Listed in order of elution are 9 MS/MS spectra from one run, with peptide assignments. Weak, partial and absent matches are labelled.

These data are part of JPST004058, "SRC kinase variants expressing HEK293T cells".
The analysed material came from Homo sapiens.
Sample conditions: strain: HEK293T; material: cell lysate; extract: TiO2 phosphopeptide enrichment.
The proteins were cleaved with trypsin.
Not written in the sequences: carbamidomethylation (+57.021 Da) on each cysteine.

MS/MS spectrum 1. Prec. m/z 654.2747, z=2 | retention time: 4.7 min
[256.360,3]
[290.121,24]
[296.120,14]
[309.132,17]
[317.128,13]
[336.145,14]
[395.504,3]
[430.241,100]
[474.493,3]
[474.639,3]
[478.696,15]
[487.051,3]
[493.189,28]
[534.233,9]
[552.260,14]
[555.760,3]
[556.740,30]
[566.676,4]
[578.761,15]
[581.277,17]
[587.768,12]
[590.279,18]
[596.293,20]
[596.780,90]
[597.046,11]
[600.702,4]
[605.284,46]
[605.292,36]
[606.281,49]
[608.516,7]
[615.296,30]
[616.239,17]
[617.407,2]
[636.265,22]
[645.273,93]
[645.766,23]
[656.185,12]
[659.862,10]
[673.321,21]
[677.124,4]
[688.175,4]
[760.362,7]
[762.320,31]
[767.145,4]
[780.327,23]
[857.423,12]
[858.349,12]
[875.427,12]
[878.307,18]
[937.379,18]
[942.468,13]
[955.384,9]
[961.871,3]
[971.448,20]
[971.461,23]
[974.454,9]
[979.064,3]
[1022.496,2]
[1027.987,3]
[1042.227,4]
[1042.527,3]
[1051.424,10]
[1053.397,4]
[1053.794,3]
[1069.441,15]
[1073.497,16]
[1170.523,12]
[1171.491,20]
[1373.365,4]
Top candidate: HTNPSSSS(ph)PGTR
Estimated confidence: 0.65
Could also be: HTNPSS(ph)SSPGTR (confidence 0.10); HTNPSSS(ph)SPGTR (confidence 0.10); other (confidence 0.15)
The site of the modification is ambiguous.
From protein: Transforming growth factor-beta receptor-associated protein 1 (TGFBRAP1, Q8WUH2); Protein positions: 848-859; Measured neutral mass: 1306.535 Da
Peaks accounted for (first sequence): 430.241 = y4, 605.284 = prec-H3PO4++, 645.273 = prec-H2O++, 645.766 = prec-NH3++, 673.321 = y7-H3PO4, 760.362 = y8-H3PO4, 780.327 = b8-H3PO4, 857.423 = y9-H3PO4, 858.349 = y8, 878.307 = b8, 937.379 = y9-H2O, 955.384 = y9, 971.448 = y10-H3PO4, 1051.424 = y10-H2O, 1069.441 = y10

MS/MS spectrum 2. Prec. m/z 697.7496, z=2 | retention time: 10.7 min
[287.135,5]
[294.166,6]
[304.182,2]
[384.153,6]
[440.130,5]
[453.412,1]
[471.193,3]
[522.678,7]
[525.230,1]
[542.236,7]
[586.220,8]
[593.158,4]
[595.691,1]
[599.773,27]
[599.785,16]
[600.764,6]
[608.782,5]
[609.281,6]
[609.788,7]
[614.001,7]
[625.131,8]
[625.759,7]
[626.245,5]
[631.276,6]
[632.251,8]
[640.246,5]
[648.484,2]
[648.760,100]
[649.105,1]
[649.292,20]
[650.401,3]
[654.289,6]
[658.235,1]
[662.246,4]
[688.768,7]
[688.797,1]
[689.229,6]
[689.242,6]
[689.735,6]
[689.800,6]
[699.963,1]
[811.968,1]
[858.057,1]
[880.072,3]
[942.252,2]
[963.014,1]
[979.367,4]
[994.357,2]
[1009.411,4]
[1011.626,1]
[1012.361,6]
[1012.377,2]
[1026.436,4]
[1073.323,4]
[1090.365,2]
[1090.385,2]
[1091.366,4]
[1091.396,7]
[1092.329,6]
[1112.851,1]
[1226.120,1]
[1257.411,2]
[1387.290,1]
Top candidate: HRS(ph)NSFS(ph)DER
Estimated confidence: 0.50
Could also be: HRSNS(ph)FS(ph)DER (confidence 0.20); HRS(ph)NS(ph)FSDER (confidence 0.15)
The site of the modification is ambiguous.
From protein: Neuroblast differentiation-associated protein AHNAK (AHNAK, Q09666); Protein positions: 5778-5787; Measured neutral mass: 1393.485 Da
Peaks accounted for (first sequence): 287.135 = y2-NH3, 294.166 = b2, 648.760 = prec-H3PO4++, 662.246 = b5, 689.229 = prec-NH3++, 689.735 = prec-NH3++ isotope, 1073.323 = b8-H2O, 1257.411 = y9

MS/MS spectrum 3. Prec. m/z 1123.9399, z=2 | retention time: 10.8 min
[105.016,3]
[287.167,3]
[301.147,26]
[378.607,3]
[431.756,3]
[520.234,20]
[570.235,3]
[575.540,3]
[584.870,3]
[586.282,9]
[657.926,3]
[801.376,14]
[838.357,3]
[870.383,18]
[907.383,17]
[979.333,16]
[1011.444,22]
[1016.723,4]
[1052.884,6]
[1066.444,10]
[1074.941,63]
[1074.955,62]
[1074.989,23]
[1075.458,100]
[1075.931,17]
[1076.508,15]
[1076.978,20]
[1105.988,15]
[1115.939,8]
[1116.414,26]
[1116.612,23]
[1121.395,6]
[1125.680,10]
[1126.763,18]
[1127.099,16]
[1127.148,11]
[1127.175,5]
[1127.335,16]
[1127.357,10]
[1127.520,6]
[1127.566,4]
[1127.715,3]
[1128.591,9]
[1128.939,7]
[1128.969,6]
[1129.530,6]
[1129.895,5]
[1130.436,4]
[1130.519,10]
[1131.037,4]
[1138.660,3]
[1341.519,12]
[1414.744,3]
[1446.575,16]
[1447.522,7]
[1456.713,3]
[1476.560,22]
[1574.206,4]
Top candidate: KGDVEGSQS(ph)QDEGEGSGESER
Estimated confidence: 0.70
Could also be: KGDVEGSQSQDEGEGS(ph)GESER (confidence 0.10); KGDVEGSQSQDEGEGSGES(ph)ER (confidence 0.05); other (confidence 0.15)
The site of the modification is ambiguous.
From protein: Structural maintenance of chromosomes protein 3 (SMC3, Q9UQE7); Protein positions: 1059-1079; Measured neutral mass: 2245.865 Da
Peaks accounted for (first sequence): 301.147 = b3, 520.234 = y4, 586.282 = b6, 801.376 = b8, 870.383 = b9-H3PO4, 907.383 = y9, 1074.955 = prec-H3PO4++, 1075.458 = prec-H3PO4++ isotope, 1476.560 = y14-H3PO4

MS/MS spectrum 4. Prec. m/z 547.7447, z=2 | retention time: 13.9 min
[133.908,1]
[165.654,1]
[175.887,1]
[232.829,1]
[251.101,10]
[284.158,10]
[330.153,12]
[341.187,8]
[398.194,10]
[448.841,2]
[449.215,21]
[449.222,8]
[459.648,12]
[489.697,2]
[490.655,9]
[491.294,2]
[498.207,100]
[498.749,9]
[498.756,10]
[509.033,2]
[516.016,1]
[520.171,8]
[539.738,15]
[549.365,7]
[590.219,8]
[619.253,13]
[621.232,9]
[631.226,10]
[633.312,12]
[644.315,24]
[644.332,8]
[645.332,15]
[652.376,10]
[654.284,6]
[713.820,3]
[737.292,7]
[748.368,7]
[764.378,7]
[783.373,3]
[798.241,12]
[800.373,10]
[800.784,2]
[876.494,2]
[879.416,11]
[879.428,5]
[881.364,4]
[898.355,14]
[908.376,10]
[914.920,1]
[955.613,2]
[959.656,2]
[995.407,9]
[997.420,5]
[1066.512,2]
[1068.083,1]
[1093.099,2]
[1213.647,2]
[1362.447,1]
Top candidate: VPSS(ph)PAEAEK
Estimated confidence: 0.95
Modifications: phosphorylation on S4; Theoretical neutral mass: 1093.4693 Da; Bonds covered: 5 of 9; From protein: Terminal uridylyltransferase 4 (TUT4, Q5TAX3); Protein positions: 153-162; Measured neutral mass: 1093.475 Da; Order taken from the database: P5-A6, E7-K10
Peaks accounted for: 284.158 = b3, 449.222 = y9-H3PO4++, 489.697 = y9-NH3++, 498.207 = y9++, 498.756 = prec-H3PO4++, 619.253 = b6, 644.332 = y6, 800.373 = y8-H3PO4, 898.355 = y8, 995.407 = y9

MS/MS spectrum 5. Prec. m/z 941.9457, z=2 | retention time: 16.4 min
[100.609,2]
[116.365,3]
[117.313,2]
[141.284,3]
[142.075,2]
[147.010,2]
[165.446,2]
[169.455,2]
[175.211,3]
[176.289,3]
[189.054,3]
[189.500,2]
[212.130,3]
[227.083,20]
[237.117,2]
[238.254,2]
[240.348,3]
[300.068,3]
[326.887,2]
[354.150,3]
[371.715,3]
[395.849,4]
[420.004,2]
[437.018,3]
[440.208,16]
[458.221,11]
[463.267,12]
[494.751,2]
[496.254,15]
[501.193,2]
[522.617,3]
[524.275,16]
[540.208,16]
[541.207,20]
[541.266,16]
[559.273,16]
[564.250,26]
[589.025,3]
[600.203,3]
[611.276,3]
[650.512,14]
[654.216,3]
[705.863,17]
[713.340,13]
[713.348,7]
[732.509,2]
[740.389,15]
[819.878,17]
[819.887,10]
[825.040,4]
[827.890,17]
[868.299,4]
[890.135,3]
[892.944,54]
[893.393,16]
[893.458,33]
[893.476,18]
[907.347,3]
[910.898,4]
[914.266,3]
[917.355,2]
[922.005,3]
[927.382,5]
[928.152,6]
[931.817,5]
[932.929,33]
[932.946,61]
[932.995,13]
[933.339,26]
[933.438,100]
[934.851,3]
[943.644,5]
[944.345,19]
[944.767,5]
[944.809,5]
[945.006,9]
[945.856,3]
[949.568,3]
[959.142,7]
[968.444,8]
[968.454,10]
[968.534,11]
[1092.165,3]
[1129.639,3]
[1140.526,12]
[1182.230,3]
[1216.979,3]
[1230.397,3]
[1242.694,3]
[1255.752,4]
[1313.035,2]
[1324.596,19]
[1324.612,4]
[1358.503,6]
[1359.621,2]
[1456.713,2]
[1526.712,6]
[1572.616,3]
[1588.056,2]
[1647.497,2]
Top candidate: EVQTTPSTASNKVS(ph)PEK
Estimated confidence: 0.98
Modifications: phosphorylation on S14; Theoretical neutral mass: 1881.8721 Da; Bonds covered: 7 of 16; From protein: Lysophosphatidylcholine acyltransferase 2 (LPCAT2, Q7L5N7); Protein positions: 517-533; Measured neutral mass: 1881.877 Da; Order taken from the database: E1-V2, P6-S7, T8-A9, S10-V13, S14-K17
Peaks accounted for: 440.208 = b4-H2O, 458.221 = b4, 540.208 = y4, 541.266 = b5-H2O, 559.273 = b5, 713.340 = y13++, 827.890 = y15++, 932.946 = prec-H2O++, 933.438 = prec-NH3++, 968.444 = y8, 1140.526 = y10, 1324.612 = y12, 1526.712 = y14

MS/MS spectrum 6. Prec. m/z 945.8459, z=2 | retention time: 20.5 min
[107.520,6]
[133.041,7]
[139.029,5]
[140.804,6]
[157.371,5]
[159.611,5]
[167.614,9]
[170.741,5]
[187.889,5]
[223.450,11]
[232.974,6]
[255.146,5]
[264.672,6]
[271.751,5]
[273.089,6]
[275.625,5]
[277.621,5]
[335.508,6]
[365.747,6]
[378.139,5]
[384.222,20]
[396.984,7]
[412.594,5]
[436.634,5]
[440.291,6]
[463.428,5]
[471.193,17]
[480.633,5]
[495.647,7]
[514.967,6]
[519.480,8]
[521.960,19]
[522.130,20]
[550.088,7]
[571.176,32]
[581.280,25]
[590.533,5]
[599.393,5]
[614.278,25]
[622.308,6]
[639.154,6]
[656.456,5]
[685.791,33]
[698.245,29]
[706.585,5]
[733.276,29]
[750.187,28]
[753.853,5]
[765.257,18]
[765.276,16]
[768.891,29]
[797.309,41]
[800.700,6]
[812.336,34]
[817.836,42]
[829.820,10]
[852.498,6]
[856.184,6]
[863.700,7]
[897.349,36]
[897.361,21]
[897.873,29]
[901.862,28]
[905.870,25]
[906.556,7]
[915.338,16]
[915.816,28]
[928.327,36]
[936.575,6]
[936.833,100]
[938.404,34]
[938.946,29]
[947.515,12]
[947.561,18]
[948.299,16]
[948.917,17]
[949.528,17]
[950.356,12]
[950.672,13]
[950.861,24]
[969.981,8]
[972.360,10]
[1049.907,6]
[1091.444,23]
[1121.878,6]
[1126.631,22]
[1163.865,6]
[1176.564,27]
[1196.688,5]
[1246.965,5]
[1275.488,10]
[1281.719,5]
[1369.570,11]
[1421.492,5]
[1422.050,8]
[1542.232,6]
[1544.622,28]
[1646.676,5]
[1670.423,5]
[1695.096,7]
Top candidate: YY(ph)DSRPGGYGYGY(ph)GR
Estimated confidence: 0.40
Could also be: YY(ph)DSRPGGYGY(ph)GYGR (confidence 0.25); YY(ph)DSRPGGY(ph)GYGYGR (confidence 0.10); Y(ph)YDSRPGGYGY(ph)GYGR (confidence 0.05); other (confidence 0.20)
The site of the modification is ambiguous.
Measured neutral mass: 1889.677 Da
Peaks accounted for (first sequence): 522.130 = b3, 765.257 = b5, 915.338 = y7, 936.833 = prec-H2O++, 972.360 = y8, 1369.570 = y12

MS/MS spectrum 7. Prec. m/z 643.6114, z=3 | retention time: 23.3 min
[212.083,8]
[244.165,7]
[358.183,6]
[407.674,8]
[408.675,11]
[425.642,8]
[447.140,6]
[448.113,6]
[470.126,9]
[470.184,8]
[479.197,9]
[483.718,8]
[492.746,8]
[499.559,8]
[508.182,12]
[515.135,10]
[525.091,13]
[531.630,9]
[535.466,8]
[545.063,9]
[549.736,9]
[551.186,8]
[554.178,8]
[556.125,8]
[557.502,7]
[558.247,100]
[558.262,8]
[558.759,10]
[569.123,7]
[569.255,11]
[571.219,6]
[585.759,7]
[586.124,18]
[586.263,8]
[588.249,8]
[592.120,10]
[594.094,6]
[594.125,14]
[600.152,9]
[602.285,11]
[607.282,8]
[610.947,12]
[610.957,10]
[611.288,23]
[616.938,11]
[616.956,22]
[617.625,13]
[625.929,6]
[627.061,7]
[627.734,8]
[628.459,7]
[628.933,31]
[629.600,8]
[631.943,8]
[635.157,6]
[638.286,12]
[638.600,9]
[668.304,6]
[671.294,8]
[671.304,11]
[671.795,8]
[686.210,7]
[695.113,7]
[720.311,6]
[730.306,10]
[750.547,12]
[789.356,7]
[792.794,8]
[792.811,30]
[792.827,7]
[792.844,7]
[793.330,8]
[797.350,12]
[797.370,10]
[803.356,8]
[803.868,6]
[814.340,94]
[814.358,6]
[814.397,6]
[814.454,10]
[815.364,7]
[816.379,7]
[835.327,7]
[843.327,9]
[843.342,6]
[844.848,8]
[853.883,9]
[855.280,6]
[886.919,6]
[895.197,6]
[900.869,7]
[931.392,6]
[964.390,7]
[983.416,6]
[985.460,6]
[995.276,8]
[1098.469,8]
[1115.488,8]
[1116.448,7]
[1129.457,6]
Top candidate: RNREEEWDPEY(ph)TPK
Estimated confidence: 0.90
Modifications: phosphorylation on Y11; Theoretical neutral mass: 1927.8102 Da; Bonds covered: 4 of 13; From protein: Thyroid hormone receptor-associated protein 3 (THRAP3, Q9Y2W1); Protein positions: 863-876; Measured neutral mass: 1927.812 Da; Order taken from the database: R1-D8, P9-E10, P13-K14
Peaks accounted for: 244.165 = y2, 407.674 = y6++, 549.736 = b8-NH3++, 558.247 = b8++, 571.219 = y4-NH3, 588.249 = y4, 610.947 = prec-H3PO4+++, 671.294 = b10++, 671.795 = b10++ isotope, 792.811 = b11++, 797.350 = b6-NH3, 814.340 = y6, 843.327 = b12++, 1098.469 = b8-NH3, 1115.488 = b8

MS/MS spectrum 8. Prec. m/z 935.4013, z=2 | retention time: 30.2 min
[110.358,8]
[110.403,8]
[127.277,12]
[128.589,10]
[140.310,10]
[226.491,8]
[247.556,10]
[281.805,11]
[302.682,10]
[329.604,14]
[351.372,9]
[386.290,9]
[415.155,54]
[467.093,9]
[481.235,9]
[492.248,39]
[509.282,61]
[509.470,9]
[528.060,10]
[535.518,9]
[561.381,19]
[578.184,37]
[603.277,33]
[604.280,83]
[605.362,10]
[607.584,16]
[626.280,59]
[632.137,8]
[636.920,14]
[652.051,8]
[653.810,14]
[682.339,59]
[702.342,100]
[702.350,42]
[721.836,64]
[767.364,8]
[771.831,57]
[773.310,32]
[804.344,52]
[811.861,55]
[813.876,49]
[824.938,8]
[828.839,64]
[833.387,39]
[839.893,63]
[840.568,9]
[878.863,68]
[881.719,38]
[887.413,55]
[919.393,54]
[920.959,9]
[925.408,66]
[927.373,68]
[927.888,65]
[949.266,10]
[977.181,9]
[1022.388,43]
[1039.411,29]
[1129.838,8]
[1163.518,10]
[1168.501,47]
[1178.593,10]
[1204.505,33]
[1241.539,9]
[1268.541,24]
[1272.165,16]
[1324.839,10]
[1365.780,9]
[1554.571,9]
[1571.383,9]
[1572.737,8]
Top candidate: LTEMQVESSYYS(ph)PQK
Estimated confidence: 0.50
Could also be: LTEMQVESSY(ph)YSPQK (confidence 0.20); LTEMQVESSYY(ph)SPQK (confidence 0.15); other (confidence 0.15)
The site of the modification is ambiguous.
From protein: Intermembrane lipid transfer protein VPS13B (VPS13B, Q7Z7G8); Protein positions: 403-417; Measured neutral mass: 1868.788 Da
Peaks accounted for (first sequence): 603.277 = b5, 702.350 = b6, 767.364 = y6-H3PO4, 878.863 = y14++, 1022.388 = y8-NH3, 1039.411 = y8, 1168.501 = b10

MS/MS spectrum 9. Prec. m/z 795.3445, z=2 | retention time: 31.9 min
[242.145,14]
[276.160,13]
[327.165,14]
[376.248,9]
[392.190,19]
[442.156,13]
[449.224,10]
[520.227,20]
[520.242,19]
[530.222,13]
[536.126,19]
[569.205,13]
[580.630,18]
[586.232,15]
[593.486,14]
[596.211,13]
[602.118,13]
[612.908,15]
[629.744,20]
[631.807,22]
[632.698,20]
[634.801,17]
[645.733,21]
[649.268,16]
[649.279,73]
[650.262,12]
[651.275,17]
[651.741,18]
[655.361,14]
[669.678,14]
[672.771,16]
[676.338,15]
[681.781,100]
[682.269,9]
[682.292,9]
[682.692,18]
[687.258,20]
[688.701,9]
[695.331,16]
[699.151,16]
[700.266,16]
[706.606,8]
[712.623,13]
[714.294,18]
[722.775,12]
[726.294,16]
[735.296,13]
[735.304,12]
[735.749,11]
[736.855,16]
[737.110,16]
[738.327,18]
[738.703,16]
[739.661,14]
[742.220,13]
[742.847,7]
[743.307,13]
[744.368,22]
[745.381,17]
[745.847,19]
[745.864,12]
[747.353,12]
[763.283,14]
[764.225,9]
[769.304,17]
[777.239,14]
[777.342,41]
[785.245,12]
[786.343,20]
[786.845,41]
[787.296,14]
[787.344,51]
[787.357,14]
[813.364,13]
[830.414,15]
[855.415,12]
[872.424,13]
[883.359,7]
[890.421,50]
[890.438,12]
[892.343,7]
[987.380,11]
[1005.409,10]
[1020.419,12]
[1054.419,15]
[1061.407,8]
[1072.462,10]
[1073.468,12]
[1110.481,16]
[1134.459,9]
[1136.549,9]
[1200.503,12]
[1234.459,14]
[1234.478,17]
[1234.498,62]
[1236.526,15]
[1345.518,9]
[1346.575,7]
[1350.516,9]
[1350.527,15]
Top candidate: NLQTY(ph)LQEEDTR
Estimated confidence: 0.95
Modifications: phosphorylation on Y5; Theoretical neutral mass: 1588.6770 Da; Bonds covered: 7 of 11; From protein: Nipped-B-like protein (NIPBL, Q6KC79); Protein positions: 2236-2247; Measured neutral mass: 1588.674 Da; Order taken from the database: T4-Y5, E9-R12
Peaks accounted for: 520.242 = y4, 586.232 = LQTY(ph) internal, 649.279 = y5, 672.771 = y10-H2O++, 681.781 = y10++, 682.269 = b5-H2O, 700.266 = b5, 738.327 = y11++, 777.342 = y6, 786.343 = prec-H2O++, 786.845 = prec-NH3++, 787.344 = prec-NH3++ isotope, 813.364 = b6, 872.424 = y7-H2O, 890.421 = y7, 1234.498 = y9, 1345.518 = y10-NH3